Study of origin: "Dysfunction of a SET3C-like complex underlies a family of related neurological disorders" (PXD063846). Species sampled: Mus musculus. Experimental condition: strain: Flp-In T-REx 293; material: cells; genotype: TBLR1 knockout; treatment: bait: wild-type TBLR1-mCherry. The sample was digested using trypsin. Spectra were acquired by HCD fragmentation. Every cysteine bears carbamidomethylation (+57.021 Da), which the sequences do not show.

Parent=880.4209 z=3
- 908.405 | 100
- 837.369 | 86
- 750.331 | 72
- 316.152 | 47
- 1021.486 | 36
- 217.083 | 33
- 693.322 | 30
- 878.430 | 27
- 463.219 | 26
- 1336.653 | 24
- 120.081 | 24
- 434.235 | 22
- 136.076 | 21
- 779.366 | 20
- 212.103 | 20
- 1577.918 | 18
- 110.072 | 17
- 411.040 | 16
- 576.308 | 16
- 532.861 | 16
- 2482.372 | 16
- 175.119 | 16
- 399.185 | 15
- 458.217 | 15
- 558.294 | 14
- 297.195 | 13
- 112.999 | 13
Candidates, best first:
- SEVFICAWNPVSDLLASGSGDSTAR, confident, 99%
Modifications: only the fixed ones
Elemental formula: C113H175N31O40S
Theoretical neutral mass: 2638.2333 Da
Intensity explained: 75%
Bond coverage: 12 of 24
Precursor neutral mass: 2638.241 Da
Order not fixed by the main ion series: S1-E2, C6-V11, S12-L14, S19-D21, S22-A24
Marked peaks: 175.119 is y_1, 434.235 is y_4, 693.322 is y_7, 750.331 is y_8, 837.369 is y_9, 908.405 is y_10, 1021.486 is y_11, 1336.653 is y_14, 217.083 is b_2, 316.152 is b_3, 463.219 is b_4, 576.308 is b_5, 558.294 is b_5-H2O, 212.103 is internal NP, 399.185 is internal PVSD, 120.081 is immonium F